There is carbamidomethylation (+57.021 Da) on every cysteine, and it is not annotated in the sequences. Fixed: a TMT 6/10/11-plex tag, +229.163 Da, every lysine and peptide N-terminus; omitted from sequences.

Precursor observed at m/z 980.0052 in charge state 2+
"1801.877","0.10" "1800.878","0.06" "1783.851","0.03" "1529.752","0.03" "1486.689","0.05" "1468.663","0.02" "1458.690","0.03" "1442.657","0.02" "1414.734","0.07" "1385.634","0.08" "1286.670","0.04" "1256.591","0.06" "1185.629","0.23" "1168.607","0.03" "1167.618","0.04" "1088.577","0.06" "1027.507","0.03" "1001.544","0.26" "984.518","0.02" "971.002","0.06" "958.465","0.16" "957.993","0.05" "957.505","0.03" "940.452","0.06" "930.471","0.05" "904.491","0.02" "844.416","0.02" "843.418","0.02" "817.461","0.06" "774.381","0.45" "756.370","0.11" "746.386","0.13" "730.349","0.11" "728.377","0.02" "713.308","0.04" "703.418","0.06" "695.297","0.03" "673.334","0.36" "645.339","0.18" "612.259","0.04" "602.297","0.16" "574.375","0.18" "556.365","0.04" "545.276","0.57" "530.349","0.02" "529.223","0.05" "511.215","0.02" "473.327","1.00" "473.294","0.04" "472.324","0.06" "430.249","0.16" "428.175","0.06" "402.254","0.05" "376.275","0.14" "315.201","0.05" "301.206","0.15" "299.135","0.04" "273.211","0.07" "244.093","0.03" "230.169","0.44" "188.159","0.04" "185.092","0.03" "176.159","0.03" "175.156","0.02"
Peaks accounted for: y1 (376.28), y2 (473.33), y3 (574.38), y4 (703.42), y5 (817.46), y6 (904.49), y7 (1001.54), y8 (1088.58), y9 (1185.63), y10 (1286.67), y12 (1414.73), y13 (1529.75), b1 (301.21), b2 (430.25), b3 (545.28), b4 (602.30), b5 (673.33), b6 (774.38), b8 (958.47), b11 (1256.59), b12 (1385.63), b13 (1486.69), y3-H2O (556.37), y7-NH3 (984.52), y9-H2O (1167.62), y9-NH3 (1168.61), b6-H2O (756.37), b8-H2O (940.45), b13-H2O (1468.66), a1 (273.21), a2 (402.25), a5 (645.34), a6 (746.39), a8 (930.47), a13 (1458.69), precursor-H2O^2+ (971.00), internal-PS (185.09), internal-NE (244.09), internal-PSN (299.14), internal-PSNE (428.18), internal-PSNET (529.22), internal-PSPSNE (612.26), intact tag (230.17)
Ranked matches:
- AEDGATPSPSNETPK, confident
PTMs: only the fixed ones | Precursor error: -2.0 ppm | Matched intensity: 87% | Cleavages seen: 14 of 14 | Protein match: Myristoylated alanine-rich C-kinase substrate (MARCKS, P29966) | Position in protein: 138-152 | Neutral mass: 1957.996 Da | Order taken from the database: none

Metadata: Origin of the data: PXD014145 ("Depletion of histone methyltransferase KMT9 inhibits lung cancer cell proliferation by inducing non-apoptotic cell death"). Species sampled: Homo sapiens. Cells lysed in RapiGest/HEPES, reduced (DTT), alkylated (iodoacetamide), two-step trypsin digestion, iST desalting, TMT-10plex labelling, high-pH reversed-phase fractionation; nanoLC C18 on Q Exactive Plus, DDA top-10. Experimental condition: strain: A549; material: cells; time: 3 days after transfection; medium: DMEM with 10% fetal calf serum; mixed conditions: siControl and siKMT9alpha knock-down, 4 replicates each. Protein digestion was performed with trypsin. Spectra were acquired by HCD fragmentation.